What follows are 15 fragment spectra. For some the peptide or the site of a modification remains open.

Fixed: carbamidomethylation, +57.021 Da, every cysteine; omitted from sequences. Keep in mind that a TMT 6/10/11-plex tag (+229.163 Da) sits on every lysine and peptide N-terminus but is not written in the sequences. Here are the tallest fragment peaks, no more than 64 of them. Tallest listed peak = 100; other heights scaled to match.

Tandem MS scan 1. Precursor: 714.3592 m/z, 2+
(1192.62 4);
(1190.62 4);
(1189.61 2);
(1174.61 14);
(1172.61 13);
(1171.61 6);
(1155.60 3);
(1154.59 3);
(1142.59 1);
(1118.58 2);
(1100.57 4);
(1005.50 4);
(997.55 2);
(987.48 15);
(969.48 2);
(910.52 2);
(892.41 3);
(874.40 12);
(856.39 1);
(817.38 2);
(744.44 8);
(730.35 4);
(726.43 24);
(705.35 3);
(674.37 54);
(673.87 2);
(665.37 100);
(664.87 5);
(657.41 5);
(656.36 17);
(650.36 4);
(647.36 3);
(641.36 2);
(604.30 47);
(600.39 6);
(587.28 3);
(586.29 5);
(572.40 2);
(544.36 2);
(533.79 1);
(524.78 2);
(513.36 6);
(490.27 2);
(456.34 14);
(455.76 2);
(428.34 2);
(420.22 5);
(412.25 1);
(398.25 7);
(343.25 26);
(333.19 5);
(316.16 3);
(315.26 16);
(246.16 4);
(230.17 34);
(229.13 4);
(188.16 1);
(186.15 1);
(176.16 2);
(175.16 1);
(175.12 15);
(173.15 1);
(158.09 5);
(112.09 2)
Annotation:
175.12 y1 +R
246.16 y2 +A
333.19 y3 +S
420.22 y4 +S
604.30 y6 +PS
343.25 b1 +L
456.34 b2 +L
513.36 b3 +G
600.39 b4 +S
657.41 b5 +G
158.09 y1-NH3
229.13 y2-NH3
316.16 y3-NH3
586.29 y6-H2O
587.28 y6-NH3
730.35 y8-H3PO4
817.38 y9-H3PO4
874.40 y10-H3PO4
987.48 y11-H3PO4
726.43 b6-H3PO4
910.52 b8-H3PO4
997.55 b9-H3PO4
315.26 a1
428.34 a2
572.40 a4
665.37 precursor-H3PO4^2
705.35 precursor-H2O^2
112.09 immonium R-NH3
230.17 whole tag
Sequence: LLGSGS[+79.9663]PSSSAR
Estimated confidence: confident
Could also be: nothing close
Modified residues: phosphorylation on S6
Formula: C53[13C]4H100N16[15N]O23P
Calculated mass: 1426.7020 Da
Matched intensity: 66%
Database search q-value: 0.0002

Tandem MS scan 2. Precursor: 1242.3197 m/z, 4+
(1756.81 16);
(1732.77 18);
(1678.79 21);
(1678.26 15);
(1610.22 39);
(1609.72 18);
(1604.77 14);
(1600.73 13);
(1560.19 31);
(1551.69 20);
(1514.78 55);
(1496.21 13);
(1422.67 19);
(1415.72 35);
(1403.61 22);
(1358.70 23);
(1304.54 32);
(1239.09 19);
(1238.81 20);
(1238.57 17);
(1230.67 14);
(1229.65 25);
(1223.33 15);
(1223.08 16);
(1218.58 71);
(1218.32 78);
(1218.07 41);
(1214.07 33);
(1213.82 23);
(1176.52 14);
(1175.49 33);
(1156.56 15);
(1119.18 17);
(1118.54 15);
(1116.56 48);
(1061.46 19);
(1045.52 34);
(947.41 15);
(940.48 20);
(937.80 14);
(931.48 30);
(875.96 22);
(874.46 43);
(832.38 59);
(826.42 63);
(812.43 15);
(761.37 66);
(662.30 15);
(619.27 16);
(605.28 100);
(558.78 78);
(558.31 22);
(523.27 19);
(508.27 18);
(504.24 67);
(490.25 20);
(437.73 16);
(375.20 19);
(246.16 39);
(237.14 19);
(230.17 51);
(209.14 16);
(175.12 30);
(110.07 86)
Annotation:
175.12 y1 +R
246.16 y2 +A
375.20 y3 +E
504.24 y4 +E
619.27 y5 +D
832.38 y7 +NV
947.41 y8 +D
1061.46 y9 +N
1175.49 y10 +N
1304.54 y11 +E
1403.61 y12 +V
1732.77 y15 +ESL
490.25 b2 +ME
1560.19 y25-H3PO4^2
1609.72 y26-H3PO4^2
1678.26 y27-H3PO4^2
931.48 b16-NH3^2
1218.07 b21-NH3^2
110.07 immonium H
230.17 whole tag
1218.58 b21-NH3^2 13C
1610.22 y26-H3PO4^2 13C
Sequence: MENGVLGNALEGVHVEEEEGEKT[+79.9663]EDESLVENNDNVDEEAR
Estimated confidence: likely
Could also be: MENGVLGNALEGVHVEEEEGEKTEDES[+79.9663]LVENNDNVDEEAR, unlikely
Too few site-determining ions to place the modification firmly.
Protein: Nuclear autoantigenic sperm protein (Nasp, Q66HD3)
Position in protein: 101-140

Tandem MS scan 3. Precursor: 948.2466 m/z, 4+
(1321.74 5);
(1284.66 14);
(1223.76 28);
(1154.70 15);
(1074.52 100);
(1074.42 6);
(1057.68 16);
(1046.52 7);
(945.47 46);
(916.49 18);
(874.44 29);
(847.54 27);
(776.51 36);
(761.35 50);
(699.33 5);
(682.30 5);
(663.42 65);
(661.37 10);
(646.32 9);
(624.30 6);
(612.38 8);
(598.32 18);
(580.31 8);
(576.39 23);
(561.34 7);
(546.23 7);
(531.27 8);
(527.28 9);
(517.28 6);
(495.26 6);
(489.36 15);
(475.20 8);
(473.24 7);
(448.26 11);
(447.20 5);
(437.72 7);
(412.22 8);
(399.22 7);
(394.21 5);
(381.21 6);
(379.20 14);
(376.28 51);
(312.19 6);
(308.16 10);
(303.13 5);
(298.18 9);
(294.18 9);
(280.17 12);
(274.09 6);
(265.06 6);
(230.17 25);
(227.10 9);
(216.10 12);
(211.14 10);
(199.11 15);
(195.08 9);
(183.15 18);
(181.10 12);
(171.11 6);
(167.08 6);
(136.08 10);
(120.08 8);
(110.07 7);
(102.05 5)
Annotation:
376.28 y1 +K
489.36 y2 +I
576.39 y3 +S
663.42 y4 +S
776.51 y5 +I
847.54 y6 +A
1057.68 y8 +PL
1321.74 y10 +PS[+79.9663]
661.37 y10^2
517.28 b3 +SEA
646.32 b4 +E
761.35 b5 +D
874.44 b6 +L
945.47 b7 +A
1074.52 b8 +E
1284.66 b10 +PL
1223.76 y10-H3PO4
612.38 y10-H3PO4^2
1046.52 a8
171.11 int. PT-CO
181.10 int. PT-H2O
183.15 int. PL-CO
199.11 int. PT
211.14 int. PL
216.10 int. NT
227.10 int. EP
265.06 int. PS[+79.9663]
280.17 int. PLS-H2O
294.18 int. PTL-H2O
298.18 int. PLS
303.13 int. SNT
312.19 int. PTL
399.22 int. PTLS
412.22 int. PLSN
475.20 int. PS[+79.9663]PL
527.28 int. PTLSQ
546.23 int. PS[+79.9663]PLA
598.32 int. PTLSQA
102.05 immonium E
230.17 whole tag
Sequence: SEAEDLAEPLSNTEGVPTLSQAPS[+79.9663]PLAISSIK
Estimated confidence: probable
Could also be: nothing close
Modified residues: phosphorylation on S24
Formula: C156[13C]8H272N37[15N]2O60P
Calculated mass: 3788.9378 Da
Matched intensity: 80%
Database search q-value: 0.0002
Protein: Nuclear factor related to kappa-B-binding protein (Nfrkb, D4A421)
Position in protein: 340-371

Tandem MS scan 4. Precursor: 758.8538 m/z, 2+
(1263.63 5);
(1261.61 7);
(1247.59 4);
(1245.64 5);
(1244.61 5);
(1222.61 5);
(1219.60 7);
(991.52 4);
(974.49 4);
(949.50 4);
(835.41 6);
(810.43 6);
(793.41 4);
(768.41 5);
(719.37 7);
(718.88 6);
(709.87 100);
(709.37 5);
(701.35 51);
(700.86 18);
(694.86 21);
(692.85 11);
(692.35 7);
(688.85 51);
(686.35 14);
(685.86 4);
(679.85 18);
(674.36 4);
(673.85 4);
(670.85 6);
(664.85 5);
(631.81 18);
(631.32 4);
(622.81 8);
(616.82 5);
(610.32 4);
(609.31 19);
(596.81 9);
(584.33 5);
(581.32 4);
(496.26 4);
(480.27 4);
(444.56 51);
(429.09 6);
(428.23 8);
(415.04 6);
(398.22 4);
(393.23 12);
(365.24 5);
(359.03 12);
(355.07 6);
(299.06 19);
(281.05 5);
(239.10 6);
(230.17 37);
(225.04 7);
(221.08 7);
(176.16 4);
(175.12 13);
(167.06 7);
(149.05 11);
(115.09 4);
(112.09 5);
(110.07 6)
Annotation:
175.12 y1 +R
393.23 b1 +Y
480.27 b2 +S
609.31 b3 +E
835.41 b5 +PE
991.52 b6 +R
496.26 b6^2
428.23 y4-H3PO4
584.33 y5-H3PO4
810.43 y7-H3PO4
974.49 b6-NH3
1244.61 b9-H3PO4
622.81 b9-H3PO4^2
365.24 a1
581.32 a3
709.87 precursor-H3PO4^2
112.09 immonium R-NH3
230.17 whole tag
Sequence: YSEPERPSS[+79.9663]R
Estimated confidence: likely
Could also be: YSEPERPS[+79.9663]SR, unlikely
Too few site-determining ions to place the modification firmly.

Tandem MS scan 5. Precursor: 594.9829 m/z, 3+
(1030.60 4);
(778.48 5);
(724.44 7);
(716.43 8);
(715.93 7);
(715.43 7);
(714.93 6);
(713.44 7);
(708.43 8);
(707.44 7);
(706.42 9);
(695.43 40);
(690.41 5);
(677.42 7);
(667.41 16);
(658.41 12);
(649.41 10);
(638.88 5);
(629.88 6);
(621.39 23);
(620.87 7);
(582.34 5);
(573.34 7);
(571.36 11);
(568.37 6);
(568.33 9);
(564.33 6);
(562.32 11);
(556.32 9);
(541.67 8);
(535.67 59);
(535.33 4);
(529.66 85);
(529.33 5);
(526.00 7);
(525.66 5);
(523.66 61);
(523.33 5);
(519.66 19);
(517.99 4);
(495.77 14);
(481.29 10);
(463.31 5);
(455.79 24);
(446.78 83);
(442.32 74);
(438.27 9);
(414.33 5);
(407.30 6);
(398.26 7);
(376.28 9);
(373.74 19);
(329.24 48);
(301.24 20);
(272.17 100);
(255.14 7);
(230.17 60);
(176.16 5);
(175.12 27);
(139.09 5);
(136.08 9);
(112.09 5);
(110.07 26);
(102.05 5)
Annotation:
175.12 y1 +R
272.17 y2 +P
495.77 y6^2
329.24 b1 +V
442.32 b2 +L
255.14 y2-NH3
398.26 y5-H3PO4^2
446.78 y6-H3PO4^2
695.43 b5-H3PO4
301.24 a1
414.33 a2
562.32 precursor-H3PO4^3
112.09 immonium R-NH3
230.17 whole tag
Sequence: VLPSS[+79.9663]PPKS[+79.9663]PR
Estimated confidence: probable
Could also be: VLPS[+79.9663]SPPKS[+79.9663]PR, unlikely
Too few site-determining ions to place the modification firmly.
Modified residues: phosphorylation on S5 and phosphorylation on S9
Formula: C68[13C]8H131N17[15N]2O25P2
Calculated mass: 1781.9248 Da
Matched intensity: 45%
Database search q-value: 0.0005
Protein: FMR1-interacting protein NUFIP1 (Nufip1, Q641W3)
Position in protein: 388-398

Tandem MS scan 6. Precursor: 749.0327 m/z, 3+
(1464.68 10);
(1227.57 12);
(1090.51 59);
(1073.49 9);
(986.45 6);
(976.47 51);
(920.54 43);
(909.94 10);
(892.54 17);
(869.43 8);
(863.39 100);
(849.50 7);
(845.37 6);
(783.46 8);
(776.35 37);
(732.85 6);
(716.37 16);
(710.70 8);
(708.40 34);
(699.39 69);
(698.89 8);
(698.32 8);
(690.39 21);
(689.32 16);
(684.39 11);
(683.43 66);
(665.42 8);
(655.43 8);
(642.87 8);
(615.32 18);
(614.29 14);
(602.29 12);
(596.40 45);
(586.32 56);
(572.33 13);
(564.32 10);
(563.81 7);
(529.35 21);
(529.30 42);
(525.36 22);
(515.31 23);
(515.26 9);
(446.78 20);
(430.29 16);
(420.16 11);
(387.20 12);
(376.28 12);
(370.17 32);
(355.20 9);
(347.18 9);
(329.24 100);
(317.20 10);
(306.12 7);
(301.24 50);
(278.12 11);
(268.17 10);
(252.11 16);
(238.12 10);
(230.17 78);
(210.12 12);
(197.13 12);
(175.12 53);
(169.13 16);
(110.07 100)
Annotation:
175.12 y1 +R
387.20 y3 +PD
515.26 y5 +GA
602.29 y6 +S
689.32 y7 +S
776.35 y8 +S
863.39 y9 +S
976.47 y10 +I
1090.51 y11 +N
1227.57 y12 +H
614.29 y12^2
329.24 b1 +V
525.36 b3 +PV
596.40 b4 +A
683.43 b5 +S
370.17 y3-NH3
845.37 y9-H2O
1073.49 y11-NH3
1464.68 y15-H3PO4
732.85 y15-H3PO4^2
909.94 y19-H3PO4^2
665.42 b5-H2O
849.50 b7-H3PO4
920.54 b8-H3PO4
529.30 b9-H3PO4^2
586.32 b10-H3PO4^2
642.87 b11-H3PO4^2
301.24 a1
655.43 a5
716.37 precursor-H3PO4^3
169.13 int. PV-CO
197.13 int. PV
252.11 int. HN
268.17 int. PVA
355.20 int. PVAS
110.07 immonium H
230.17 whole tag
Sequence: VPVASPS[+79.9663]AHNISSSSGAPDR
Estimated confidence: confident
Could also be: nothing close
Modified residues: phosphorylation on S7
Formula: C88[13C]4H151N27[15N]O35P
Calculated mass: 2244.0739 Da
Matched intensity: 74%
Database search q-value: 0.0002
Protein: Serine/threonine-protein kinase MARK2 (Mark2, O08679)
Position in protein: 508-527

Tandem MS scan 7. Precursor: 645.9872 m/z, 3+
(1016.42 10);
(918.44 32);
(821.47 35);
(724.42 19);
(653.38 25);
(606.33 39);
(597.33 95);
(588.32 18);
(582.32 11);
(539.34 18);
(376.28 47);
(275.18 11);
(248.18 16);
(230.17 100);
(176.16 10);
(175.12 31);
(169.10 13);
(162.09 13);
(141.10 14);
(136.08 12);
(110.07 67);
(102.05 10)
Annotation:
376.28 y1 +K
539.34 y2 +Y
653.38 y3 +N
724.42 y4 +A
821.47 y5 +P
1016.42 b7
918.44 b7-H3PO4
136.08 immonium Y
230.17 whole tag
Sequence: SQS[+79.9663]TTSDVPANYK
Estimated confidence: unlikely
Could also be: SQST[+79.9663]TSDVPANYK, unlikely; SQSTT[+79.9663]SDVPANYK, unlikely; SQSTTS[+79.9663]DVPANYK, unlikely
Too few site-determining ions to place the modification firmly.
Protein: TBC domain-containing protein (Tbc1d22b, A6JJV3)
Position in protein: 114-126

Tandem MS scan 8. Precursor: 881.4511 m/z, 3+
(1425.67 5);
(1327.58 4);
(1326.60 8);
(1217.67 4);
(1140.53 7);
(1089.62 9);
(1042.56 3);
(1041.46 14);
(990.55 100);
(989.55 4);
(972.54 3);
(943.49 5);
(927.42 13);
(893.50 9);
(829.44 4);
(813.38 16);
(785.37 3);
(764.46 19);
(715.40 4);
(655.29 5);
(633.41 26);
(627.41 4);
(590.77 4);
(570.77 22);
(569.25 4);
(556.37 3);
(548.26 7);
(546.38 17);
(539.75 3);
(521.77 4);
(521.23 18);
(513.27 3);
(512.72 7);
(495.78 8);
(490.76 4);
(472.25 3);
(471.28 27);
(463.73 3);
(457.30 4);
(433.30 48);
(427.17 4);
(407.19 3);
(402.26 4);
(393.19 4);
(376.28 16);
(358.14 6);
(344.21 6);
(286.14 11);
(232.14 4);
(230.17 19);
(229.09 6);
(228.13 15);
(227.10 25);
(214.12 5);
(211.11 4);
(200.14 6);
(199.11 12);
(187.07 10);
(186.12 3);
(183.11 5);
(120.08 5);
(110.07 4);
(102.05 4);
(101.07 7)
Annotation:
376.28 y1 +K
433.30 y2 +G
546.38 y3 +L
633.41 y4 +S
764.46 y5 +M
893.50 y6 +E
990.55 y7 +P
495.78 y7^2
1089.62 y8 +V
1217.67 y9 +Q
402.26 b2 +AT
569.25 b3 +S[+79.9663]
813.38 b5 +PF
927.42 b6 +N
1041.46 b7 +N
1140.53 b8 +V
1326.60 b10 +GE
1425.67 b11 +V
972.54 y7-H2O
471.28 b3-H3PO4
715.40 b5-H3PO4
829.44 b6-H3PO4
943.49 b7-H3PO4
1042.56 b8-H3PO4
186.12 int. NV-CO
187.07 int. GE
199.11 int. PE-CO
200.14 int. VQ-CO
214.12 int. NV
227.10 int. PE
228.13 int. VQ
229.09 int. NN
286.14 int. VGE
358.14 int. PEM
101.07 immonium Q
102.05 immonium E
120.08 immonium F
230.17 whole tag
Sequence: ATS[+79.9663]PFNNVGEVQVPEMSLGK
Estimated confidence: confident
Could also be: nothing close
Modified residues: phosphorylation on S3
Formula: C107[13C]8H187N26[15N]2O38PS
Calculated mass: 2641.3229 Da
Matched intensity: 78%
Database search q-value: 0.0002

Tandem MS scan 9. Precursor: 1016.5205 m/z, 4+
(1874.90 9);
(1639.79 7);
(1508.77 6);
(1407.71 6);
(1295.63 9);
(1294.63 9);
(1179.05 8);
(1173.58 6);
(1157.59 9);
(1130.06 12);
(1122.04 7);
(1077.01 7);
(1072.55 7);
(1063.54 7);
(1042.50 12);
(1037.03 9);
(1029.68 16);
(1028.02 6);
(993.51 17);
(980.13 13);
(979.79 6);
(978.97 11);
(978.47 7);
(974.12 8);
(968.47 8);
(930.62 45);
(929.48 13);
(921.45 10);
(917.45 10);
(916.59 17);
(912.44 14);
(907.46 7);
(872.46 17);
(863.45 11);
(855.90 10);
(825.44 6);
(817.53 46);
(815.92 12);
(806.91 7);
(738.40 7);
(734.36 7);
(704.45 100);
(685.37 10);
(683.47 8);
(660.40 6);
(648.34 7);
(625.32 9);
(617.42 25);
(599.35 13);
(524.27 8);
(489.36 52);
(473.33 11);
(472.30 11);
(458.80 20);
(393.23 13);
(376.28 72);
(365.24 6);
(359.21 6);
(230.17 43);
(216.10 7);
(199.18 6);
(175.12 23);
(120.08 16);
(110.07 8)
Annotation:
376.28 y1 +K
489.36 y2 +L
617.42 y3 +Q
704.45 y4 +S
817.53 y5 +I
930.62 y6 +L
1029.68 y7 +V
1295.63 y22^2
472.30 b2 +LE
916.59 b4 +SK
458.80 b4^2
599.35 b7-NH3^2
685.37 b9-NH3^2
855.90 b12-NH3^2
912.44 b13-NH3^2
1077.01 b16-NH3^2
216.10 int. QS
120.08 immonium F
230.17 whole tag
Sequence: LESKPSNGDSSS[+79.9663]INQSADSGGTDNFVLISQLK
Estimated confidence: unlikely
Could also be: LESKPSNGDSS[+79.9663]SINQSADSGGTDNFVLISQLK, unlikely; LESKPSNGDS[+79.9663]SSINQSADSGGTDNFVLISQLK, unlikely; LESKPSNGDSSSINQS[+79.9663]ADSGGTDNFVLISQLK, unlikely
Too few site-determining ions to place the modification firmly.

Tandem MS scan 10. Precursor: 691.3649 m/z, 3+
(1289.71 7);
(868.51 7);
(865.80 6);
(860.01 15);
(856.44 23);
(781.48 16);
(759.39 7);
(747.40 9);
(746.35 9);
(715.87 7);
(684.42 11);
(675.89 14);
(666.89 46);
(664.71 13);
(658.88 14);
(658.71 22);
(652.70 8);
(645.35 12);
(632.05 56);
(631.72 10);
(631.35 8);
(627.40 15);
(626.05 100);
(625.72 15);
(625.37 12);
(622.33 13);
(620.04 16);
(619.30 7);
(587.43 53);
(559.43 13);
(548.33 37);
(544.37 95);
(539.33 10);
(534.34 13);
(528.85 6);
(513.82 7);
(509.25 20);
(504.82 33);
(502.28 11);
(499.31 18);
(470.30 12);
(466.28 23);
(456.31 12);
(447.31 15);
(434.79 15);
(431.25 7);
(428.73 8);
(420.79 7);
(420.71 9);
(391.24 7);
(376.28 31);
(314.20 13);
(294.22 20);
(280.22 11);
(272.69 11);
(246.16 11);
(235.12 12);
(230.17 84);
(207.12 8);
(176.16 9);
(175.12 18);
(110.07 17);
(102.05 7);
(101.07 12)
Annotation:
376.28 y1 +K
447.31 y2 +A
544.37 y3 +P
272.69 y3^2
587.43 b1 +K
294.22 b1^2
434.79 b4^2 +PPS
470.30 b5^2 +A
627.40 y4-H3PO4
314.20 y4-H3PO4^2
684.42 y5-H3PO4
781.48 y6-H3PO4
391.24 y6-H3PO4^2
868.51 y7-H3PO4
504.82 b6-H3PO4^2
548.33 b7-H3PO4^2
625.37 b9-H3PO4^2
715.87 b10-H3PO4^2
559.43 a1
658.71 precursor-H3PO4^3
230.17 whole tag
Sequence: KPPSAS[+79.9663]SPGT[+79.9663]PAK
Estimated confidence: likely
Could also be: KPPSASS[+79.9663]PGT[+79.9663]PAK, unlikely
Too few site-determining ions to place the modification firmly.

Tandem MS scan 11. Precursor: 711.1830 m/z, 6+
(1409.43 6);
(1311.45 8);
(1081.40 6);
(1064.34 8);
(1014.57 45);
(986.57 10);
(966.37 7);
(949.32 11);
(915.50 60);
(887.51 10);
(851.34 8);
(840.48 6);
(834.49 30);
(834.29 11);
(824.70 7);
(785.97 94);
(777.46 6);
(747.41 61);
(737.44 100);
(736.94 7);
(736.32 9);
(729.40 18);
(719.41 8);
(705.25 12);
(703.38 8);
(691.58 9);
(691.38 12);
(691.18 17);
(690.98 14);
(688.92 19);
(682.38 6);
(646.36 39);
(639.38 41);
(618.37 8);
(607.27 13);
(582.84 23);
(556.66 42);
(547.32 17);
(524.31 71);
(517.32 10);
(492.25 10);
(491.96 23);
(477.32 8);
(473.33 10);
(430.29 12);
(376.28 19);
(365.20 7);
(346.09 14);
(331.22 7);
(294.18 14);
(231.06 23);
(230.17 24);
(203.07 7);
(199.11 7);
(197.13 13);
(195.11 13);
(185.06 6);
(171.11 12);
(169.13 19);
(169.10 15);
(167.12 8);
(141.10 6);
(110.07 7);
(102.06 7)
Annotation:
376.28 y1 +K
477.32 y2 +T
840.48 y5 +PEH
547.32 y7^2 +PR
582.84 y8^2 +A
639.38 y9^2 +I
688.92 y10^2 +V
737.44 y11^2 +P
491.96 y11^3
785.97 y12^2 +P
524.31 y12^3
834.49 y13^2 +P
556.66 y13^3
331.22 b1 +T
430.29 b2 +V
517.32 b3 +S
646.36 b4 +E
747.41 b5 +T
915.50 b7 +PA
1014.57 b8 +V
777.46 y12-NH3^2
729.40 b5-H2O
618.37 a4
719.41 a5
887.51 a7
986.57 a8
141.10 int. PA-CO
167.12 int. PP-CO
169.10 int. PA
169.13 int. VP-CO
171.11 int. AV
195.11 int. PP
197.13 int. VP
199.11 int. TP
203.07 int. DD-CO
231.06 int. DD
294.18 int. VPP
346.09 int. DDD
705.25 int. PPVS[+79.9663]ED
102.06 immonium E
110.07 immonium H
230.17 whole tag
Sequence: TVSETPAVPPVS[+79.9663]EDEDDDDDATPPPVIAPRPEHTK
Estimated confidence: possible
Could also be: TVSETPAVPPVSEDEDDDDDAT[+79.9663]PPPVIAPRPEHTK, possible
Too few site-determining ions to place the modification firmly.
Protein: Serine/threonine-protein kinase PAK 1 (Pak1, P35465)
Position in protein: 163-197

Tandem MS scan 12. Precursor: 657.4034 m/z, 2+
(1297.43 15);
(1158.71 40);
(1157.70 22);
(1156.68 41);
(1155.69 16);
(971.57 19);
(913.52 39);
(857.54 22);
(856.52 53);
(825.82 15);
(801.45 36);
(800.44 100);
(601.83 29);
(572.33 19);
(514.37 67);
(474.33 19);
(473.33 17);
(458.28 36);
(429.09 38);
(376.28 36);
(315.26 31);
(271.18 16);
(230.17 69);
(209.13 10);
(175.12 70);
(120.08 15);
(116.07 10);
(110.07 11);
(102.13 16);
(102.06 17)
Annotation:
175.12 y1 +R
514.37 y4 +LLL
856.52 y8
458.28 b2 +LD
572.33 b4 +GG
800.44 b6 +LD
913.52 b7 +L
271.18 y2-NH3
315.26 a1
230.17 whole tag
Sequence: LDGGLDLLLR
Estimated confidence: confident
Could also be: nothing close
Modified residues: only the fixed ones
Formula: C56[13C]4H105N14[15N]O17
Calculated mass: 1312.7917 Da
Matched intensity: 53%
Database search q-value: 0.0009
Protein: NAD(+) hydrolase SARM1 (Sarm1, D3ZUM2)
Position in protein: 122-131

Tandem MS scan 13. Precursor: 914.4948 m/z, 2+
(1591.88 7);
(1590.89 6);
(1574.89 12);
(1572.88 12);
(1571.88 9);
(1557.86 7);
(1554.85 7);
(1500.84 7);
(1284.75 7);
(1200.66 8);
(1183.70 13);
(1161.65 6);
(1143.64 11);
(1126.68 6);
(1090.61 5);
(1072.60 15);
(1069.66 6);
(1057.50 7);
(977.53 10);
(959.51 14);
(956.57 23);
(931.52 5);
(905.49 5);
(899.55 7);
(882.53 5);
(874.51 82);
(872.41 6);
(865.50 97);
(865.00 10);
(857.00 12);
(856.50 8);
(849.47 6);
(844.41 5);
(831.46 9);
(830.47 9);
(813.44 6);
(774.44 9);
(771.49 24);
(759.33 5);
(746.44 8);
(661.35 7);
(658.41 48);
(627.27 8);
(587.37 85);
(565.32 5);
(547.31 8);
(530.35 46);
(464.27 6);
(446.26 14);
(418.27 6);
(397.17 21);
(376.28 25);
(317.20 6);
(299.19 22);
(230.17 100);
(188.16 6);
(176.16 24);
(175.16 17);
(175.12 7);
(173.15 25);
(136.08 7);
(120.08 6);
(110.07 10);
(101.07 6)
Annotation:
376.28 y1 +K
530.35 y3 +PG
587.37 y4 +G
658.41 y5 +A
771.49 y6 +L
899.55 y7 +Q
956.57 y8 +G
1069.66 y9 +L
1126.68 y10 +G
1183.70 y11 +G
1284.75 y12 +T
397.17 b1 +S[+79.9663]
759.33 b5
872.41 b6 +L
1057.50 b8 +GQ
882.53 y7-NH3
446.26 b2-H3PO4
547.31 b3-H3PO4
627.27 b3-H2O
661.35 b5-H3PO4
774.44 b6-H3PO4
831.46 b7-H3PO4
959.51 b8-H3PO4
1072.60 b9-H3PO4
1143.64 b10-H3PO4
1200.66 b11-H3PO4
844.41 a6
865.50 precursor-H3PO4^2
905.49 precursor-H2O^2
101.07 immonium Q
120.08 immonium F
230.17 whole tag
Sequence: S[+79.9663]FTGGLGQLAGPGK
Estimated confidence: confident
Could also be: nothing close
Modified residues: phosphorylation on S1
Formula: C73[13C]8H133N18[15N]2O25P
Calculated mass: 1826.9697 Da
Matched intensity: 64%
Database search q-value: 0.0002
Protein: TSC22 domain family protein 4 (Tsc22d4, Q3B8N7)
Position in protein: 165-178

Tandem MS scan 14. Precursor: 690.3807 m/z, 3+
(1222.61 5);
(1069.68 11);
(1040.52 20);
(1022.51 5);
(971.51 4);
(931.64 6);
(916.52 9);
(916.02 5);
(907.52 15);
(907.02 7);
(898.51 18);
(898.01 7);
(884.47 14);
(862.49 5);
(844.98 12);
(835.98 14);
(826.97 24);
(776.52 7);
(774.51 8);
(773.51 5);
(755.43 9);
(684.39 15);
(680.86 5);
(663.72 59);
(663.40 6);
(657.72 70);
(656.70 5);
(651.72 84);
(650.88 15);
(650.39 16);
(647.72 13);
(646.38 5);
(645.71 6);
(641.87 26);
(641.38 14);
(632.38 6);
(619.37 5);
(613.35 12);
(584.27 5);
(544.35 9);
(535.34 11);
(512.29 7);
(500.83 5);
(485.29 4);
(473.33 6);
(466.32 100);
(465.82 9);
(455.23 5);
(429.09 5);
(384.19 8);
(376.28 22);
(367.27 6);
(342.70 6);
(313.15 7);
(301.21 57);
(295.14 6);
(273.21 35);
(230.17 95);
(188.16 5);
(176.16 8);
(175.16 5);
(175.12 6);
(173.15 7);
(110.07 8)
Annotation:
376.28 y1 +K
367.27 y2^2 +K
931.64 y4 +PT
466.32 y4^2
301.21 b1 +A
485.29 b3 +PS
613.35 b4 +Q
684.39 b5 +A
755.43 b6 +A
884.47 b7 +E
971.51 b8 +S
500.83 y5-H3PO4^2
544.35 y6-H3PO4^2
835.98 y12-H3PO4^2
1040.52 b9-H3PO4
273.21 a1
657.72 precursor-H3PO4^3
295.14 int. PSQ-H2O
313.15 int. PSQ
384.19 int. PSQA
455.23 int. PSQAA
584.27 int. PSQAAE
230.17 whole tag
Sequence: APSQAAESS[+79.9663]PTKK
Estimated confidence: confident
Could also be: nothing close
Modified residues: phosphorylation on S9
Formula: C78[13C]12H153N19[15N]3O30P
Calculated mass: 2068.1174 Da
Matched intensity: 52%
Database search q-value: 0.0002
Protein: Similar to RalBP1 associated Eps domain containing protein 2 (RalBP1-interacting protein 2) (Predicted) (Reps2, A6K2P2)
Position in protein: 531-543

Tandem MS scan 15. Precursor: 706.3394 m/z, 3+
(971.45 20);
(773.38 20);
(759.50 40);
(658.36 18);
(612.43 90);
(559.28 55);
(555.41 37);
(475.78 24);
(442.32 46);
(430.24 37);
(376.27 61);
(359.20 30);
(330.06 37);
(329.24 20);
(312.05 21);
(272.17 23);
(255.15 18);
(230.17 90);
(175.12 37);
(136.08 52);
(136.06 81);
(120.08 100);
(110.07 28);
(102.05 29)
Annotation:
175.12 y1 +R
272.17 y2 +P
359.20 y3 +S
430.24 y4 +A
559.28 y5 +E
658.36 y6 +V
773.38 y7 +D
329.24 b1 +V
442.32 b2 +L
555.41 b3 +L
612.43 b4 +G
759.50 b5 +F
255.15 y2-NH3
102.05 immonium E
120.08 immonium F
230.17 whole tag
Sequence: VLLGFSSDES[+79.9663]DVEASPR
Estimated confidence: likely
Could also be: VLLGFSS[+79.9663]DESDVEASPR, unlikely; VLLGFS[+79.9663]SDESDVEASPR, unlikely
Too few site-determining ions to place the modification firmly.
Protein: Inner nuclear membrane protein Man1 (Lemd3, A0A8I6GK62)
Position in protein: 135-151

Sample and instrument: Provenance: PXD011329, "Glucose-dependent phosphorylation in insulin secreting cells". Sample origin: Rattus norvegicus. The enzyme used for digestion was trypsin. Spectra from LTQ Orbitrap Elite.